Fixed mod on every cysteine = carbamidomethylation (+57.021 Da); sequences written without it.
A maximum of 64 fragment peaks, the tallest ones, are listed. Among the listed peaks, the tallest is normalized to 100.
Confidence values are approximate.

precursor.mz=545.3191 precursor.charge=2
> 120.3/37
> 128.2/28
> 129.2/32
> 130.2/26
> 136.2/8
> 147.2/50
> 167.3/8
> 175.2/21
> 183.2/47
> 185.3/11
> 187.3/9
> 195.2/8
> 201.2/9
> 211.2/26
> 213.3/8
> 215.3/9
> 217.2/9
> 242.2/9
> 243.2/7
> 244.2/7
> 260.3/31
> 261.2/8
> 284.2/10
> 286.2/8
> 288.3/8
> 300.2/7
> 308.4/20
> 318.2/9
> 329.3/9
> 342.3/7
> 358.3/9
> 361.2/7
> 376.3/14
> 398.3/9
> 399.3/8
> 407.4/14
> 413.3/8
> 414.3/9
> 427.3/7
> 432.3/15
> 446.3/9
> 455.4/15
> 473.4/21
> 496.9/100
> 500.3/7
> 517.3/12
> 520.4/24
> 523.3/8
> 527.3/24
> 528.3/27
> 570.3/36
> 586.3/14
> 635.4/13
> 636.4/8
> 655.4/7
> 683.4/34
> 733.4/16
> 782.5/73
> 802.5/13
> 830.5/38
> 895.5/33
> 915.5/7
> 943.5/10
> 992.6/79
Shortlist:
#1 PPIFDLFLK - favoured, 65%
#2 PPLFDLFLK - outside chance, 30%
Observed mass: 1088.624 Da
Assigned peaks, taking the likeliest candidate: y8²⁺ 496.9; y8 992.6; y6 782.5; y1 147.2; b7 830.5; imm F 120.3; b5 570.3; b6 683.4; y7 895.5; y1-H2O 129.2; y2 260.3; y4 520.4; b3 308.4; b4 455.4; y3 407.4; y5 635.4; b8 943.5; y5²⁺ 318.2; y2-H2O 242.2; a2 167.3; b2 195.2; a4 427.3; a6 655.4; a8 915.5

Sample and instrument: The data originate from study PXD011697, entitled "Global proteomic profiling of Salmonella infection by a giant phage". Organism of origin: Salmonella phage SPN3US. Conditions of this sample: material: cells; medium: M9CA medium with glucose. The protease used was trypsin. Mass spectrometer used: Orbitrap Fusion Lumos. The fragment scans are low resolution (about ±0.5 m/z).